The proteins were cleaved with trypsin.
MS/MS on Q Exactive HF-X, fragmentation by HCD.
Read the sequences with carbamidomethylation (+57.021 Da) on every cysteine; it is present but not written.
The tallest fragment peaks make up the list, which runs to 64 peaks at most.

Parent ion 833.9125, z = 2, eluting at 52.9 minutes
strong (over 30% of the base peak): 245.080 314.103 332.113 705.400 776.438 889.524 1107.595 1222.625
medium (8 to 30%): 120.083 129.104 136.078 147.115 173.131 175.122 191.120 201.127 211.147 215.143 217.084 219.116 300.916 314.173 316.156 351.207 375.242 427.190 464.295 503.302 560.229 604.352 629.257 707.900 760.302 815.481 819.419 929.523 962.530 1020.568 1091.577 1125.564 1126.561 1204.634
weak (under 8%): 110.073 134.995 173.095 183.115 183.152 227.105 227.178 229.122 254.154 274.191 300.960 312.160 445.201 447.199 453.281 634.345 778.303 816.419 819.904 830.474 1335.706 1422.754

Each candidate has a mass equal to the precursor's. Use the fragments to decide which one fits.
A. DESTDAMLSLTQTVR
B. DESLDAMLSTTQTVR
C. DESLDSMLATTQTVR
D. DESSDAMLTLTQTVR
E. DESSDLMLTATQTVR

C, DESLDSMLATTQTVR.

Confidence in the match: 99%
Peaks accounted for: internal AT at 173.095 | internal SL-CO at 173.131 | y1 at 175.122 | internal SL-H2O at 183.115 | internal SL at 201.127 | a2 at 217.084 | internal LD at 229.122 | b2 at 245.080 | y2 at 274.191 | b3-H2O at 314.103 | internal SLD at 316.156 | b3 at 332.113 | y3 at 375.242 | b4-H2O at 427.190 | b4 at 445.201 | internal LDSM at 447.199 | y4 at 503.302 | b5 at 560.229 | y5 at 604.352 | b6-H2O at 629.257 | y6 at 705.400 | b7-H2O at 760.302 | y7 at 776.438 | b7 at 778.303 | y8 at 889.524 | y9 at 1020.568 | y10 at 1107.595 | y11 at 1222.625 | y12 at 1335.706 | y13 at 1422.754